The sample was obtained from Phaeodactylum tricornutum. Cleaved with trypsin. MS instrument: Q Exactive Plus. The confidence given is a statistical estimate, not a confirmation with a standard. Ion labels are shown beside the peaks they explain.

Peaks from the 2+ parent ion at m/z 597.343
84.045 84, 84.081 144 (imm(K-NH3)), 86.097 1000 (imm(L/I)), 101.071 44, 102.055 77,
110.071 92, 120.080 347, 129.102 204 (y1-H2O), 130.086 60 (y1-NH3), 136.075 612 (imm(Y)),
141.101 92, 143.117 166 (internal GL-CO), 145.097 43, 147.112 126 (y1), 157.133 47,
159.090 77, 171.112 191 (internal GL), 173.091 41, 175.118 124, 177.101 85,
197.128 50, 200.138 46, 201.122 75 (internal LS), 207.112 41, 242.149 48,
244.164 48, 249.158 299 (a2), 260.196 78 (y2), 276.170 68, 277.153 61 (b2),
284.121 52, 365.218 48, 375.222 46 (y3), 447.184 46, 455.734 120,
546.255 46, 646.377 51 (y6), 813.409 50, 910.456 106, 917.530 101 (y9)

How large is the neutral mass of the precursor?
The value is 1192.671 Da, the product of (m/z − 1.00728) and 2.

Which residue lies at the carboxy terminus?
The residue is lysine (K).

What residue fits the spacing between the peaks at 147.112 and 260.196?
gap=113.084; residue=leucine or isoleucine (L/I); residue mass=113.084

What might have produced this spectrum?
YLTGLSAIDIK (99%)

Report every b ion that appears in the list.
b2.

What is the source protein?
Ankyrin repeat protein (PHATRDRAFT_42800, B7FPL5), residues 326 to 336.

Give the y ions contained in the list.
y1, y2, y3, y6 and y9.